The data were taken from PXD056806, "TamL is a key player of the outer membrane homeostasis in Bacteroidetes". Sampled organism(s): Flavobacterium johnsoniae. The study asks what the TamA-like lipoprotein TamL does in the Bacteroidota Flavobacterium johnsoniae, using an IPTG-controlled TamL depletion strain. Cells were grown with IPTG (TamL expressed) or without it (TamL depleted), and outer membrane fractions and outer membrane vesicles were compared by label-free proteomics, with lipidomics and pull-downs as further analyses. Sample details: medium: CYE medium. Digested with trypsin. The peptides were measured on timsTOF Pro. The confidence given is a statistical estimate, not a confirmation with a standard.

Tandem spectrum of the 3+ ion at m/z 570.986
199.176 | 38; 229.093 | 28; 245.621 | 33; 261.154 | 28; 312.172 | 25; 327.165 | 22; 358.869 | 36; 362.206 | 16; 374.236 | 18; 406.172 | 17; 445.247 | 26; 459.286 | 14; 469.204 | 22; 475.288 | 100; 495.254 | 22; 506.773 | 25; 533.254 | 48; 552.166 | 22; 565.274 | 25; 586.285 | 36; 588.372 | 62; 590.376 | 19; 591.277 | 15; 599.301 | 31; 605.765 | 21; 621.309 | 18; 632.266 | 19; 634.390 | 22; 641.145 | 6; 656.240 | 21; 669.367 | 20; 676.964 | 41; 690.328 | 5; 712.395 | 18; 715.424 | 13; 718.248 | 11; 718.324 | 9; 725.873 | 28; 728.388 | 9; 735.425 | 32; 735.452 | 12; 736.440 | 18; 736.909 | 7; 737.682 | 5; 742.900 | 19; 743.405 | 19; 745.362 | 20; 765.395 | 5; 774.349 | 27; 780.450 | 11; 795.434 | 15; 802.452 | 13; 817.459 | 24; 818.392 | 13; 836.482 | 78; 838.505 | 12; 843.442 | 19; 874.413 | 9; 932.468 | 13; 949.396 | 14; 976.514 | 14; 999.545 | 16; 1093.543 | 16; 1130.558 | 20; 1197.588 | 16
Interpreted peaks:
  261.15 y2
  374.24 y3
  475.29 y4
  588.37 y5
  735.45 y6
  836.48 y7
  999.55 y8
  742.90 y12++
  712.40 b6
  976.51 b8
  669.37 b11++
  362.21 internal TFI
  743.41 y12++ 13C
Leading candidate: IIKENNYTFITLNK
Assignment confidence: 99%
Modifications: none | Molecular formula: C79H127N19O23 | Calculated mass: 1709.9352 Da | Share of listed intensity explained: 29% | Bond coverage: 8 of 13 | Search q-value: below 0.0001 | Order taken from the database: K3-N6, N13-K14